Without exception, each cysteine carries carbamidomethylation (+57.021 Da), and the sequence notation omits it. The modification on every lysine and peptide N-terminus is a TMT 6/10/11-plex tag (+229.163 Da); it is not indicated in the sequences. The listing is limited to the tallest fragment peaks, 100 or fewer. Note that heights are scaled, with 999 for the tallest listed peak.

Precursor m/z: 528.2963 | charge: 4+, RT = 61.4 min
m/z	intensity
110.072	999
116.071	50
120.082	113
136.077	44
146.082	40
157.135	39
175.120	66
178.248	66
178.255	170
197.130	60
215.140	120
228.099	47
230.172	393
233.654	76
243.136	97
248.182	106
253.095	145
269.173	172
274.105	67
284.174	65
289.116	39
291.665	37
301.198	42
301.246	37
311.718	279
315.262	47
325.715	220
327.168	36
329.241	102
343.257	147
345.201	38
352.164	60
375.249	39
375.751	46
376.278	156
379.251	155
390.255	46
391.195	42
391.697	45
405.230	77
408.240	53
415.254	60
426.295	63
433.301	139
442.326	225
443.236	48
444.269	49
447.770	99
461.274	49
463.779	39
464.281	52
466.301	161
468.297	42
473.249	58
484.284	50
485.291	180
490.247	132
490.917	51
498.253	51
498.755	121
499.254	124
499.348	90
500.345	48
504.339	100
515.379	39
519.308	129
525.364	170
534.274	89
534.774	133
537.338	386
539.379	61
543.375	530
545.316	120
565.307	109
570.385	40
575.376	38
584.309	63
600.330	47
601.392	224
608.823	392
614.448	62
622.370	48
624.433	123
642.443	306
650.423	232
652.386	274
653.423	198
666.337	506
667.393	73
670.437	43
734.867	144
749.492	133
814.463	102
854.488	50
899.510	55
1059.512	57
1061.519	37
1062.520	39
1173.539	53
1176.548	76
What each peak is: 376.28 = y1, 433.30 = y2, 504.34 = y3, 601.39 = y4, 301.20 = y4(2+), 379.25 = y5(2+), 485.29 = y7(2+), 565.31 = y8(2+), 608.82 = y9(2+), 666.34 = y10(2+), 734.87 = y11(2+), 490.25 = y11(3+), 343.26 = b1, 442.33 = b2, 543.38 = b3, 642.44 = b4, 390.26 = b5(2+), 447.77 = b6(2+), 525.36 = b3-H2O, 624.43 = b4-H2O, 315.26 = a1, 515.38 = a3, 614.45 = a4, 253.10 = int(HD), 352.16 = int(VHD), 110.07 = immonium H, 230.17 = cleaved tag
Proposed sequence: IVTVHDSCPDRPAGK
Confidence in the match: very strong, 99%
Alternative assignments: none close
Formula: C85[13C]8H154N24[15N]2O27S
Calculated mass: 2109.1407 Da
Share of listed intensity explained: 48%
Bond coverage: 13 of 14
Protein match: 4Fe-4S ferredoxin-type domain-containing protein (Dhaf_1874, B8FQM5)
Position in protein: 241-255
Taxon: Desulfitobacterium hafniense
Residues the ladder does not order: P9-D10

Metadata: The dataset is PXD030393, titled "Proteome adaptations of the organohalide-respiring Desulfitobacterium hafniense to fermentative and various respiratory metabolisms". The sample material stems from Desulfitobacterium hafniense DCB-2. Digestion protease: trypsin. Instrument: Orbitrap Fusion Lumos (fragmentation by HCD).